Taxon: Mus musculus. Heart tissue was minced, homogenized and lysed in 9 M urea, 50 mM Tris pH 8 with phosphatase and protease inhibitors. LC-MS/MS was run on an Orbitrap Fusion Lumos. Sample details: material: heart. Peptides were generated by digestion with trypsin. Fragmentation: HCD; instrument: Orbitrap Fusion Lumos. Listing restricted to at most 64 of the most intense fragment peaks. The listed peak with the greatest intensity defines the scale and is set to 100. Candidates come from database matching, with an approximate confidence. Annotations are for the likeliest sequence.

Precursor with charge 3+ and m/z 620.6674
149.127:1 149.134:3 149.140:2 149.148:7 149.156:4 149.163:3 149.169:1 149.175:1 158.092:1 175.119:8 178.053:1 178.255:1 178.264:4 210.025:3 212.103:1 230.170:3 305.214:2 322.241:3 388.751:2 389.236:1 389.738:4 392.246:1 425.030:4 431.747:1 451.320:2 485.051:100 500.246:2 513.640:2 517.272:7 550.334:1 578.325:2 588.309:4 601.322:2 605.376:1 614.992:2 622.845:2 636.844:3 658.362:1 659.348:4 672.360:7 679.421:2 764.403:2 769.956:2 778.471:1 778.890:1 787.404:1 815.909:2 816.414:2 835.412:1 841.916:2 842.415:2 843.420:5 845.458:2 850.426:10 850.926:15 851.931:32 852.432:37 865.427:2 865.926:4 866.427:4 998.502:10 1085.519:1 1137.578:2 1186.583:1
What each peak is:
y10 998.502
y1 175.119
b9(2+) 672.360
y5 517.272
y7 659.348
y6 588.309
b8(2+) 636.844
y5-NH3 500.246
precursor-NH3(3+) 614.992
b4-NH3 845.458
intact tag 305.214
y11-NH3 1137.578
b11(2+) 764.403
b2 578.325
b7(2+) 601.322
b4(2+) 431.747
y8 787.404
a2 550.334
b1 392.246
y1-NH3 158.092
Suggested sequence: [+304.2071]-SWQRPNQAAPSTGR
Match confidence: 0.99
Chemical formula: C73[13C]7H127N25[15N]2O24; Calculated monoisotopic mass: 1858.9723 Da; Mass error: +4.3 ppm; Intensity explained: 18%; Taxon: Mus musculus; Measured neutral mass: 1858.980 Da